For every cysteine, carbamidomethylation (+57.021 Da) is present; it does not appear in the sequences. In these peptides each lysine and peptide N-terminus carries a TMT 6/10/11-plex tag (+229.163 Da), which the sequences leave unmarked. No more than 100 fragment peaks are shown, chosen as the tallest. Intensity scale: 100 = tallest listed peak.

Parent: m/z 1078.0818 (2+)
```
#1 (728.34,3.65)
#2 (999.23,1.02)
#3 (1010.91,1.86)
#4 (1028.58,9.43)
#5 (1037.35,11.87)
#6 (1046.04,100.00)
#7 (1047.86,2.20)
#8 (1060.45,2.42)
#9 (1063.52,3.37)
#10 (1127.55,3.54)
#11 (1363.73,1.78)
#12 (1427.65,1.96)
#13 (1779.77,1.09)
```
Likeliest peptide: RNVEGQDM[Oxidation]LYQSLK [60%]
Neutral mass: 2154.149 Da
Fragment annotation:
728.34 → b4
1028.58 → b7
1127.55 → y7
1427.65 → y10
1779.77 → b13

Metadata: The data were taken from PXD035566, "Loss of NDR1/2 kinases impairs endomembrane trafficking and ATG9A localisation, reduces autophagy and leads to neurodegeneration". The analysed material came from Mus musculus. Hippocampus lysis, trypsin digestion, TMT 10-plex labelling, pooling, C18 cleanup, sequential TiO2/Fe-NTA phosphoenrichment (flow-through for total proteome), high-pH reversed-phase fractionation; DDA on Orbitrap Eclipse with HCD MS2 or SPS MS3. Sample details: strain: C57BL/6J background; material: hippocampus; time: postnatal day 20; extract: total proteome (phospho-enrichment flow-through), high-pH reversed-phase fraction; tmt mix: 5 control and 5 Ndr1/2 double knockout hippocampi; fraction: high-pH fraction 4. The protease used was trypsin. Instrument: Orbitrap Eclipse; fragmentation: CID. Fragment masses are of low resolution, good to about 0.5 m/z.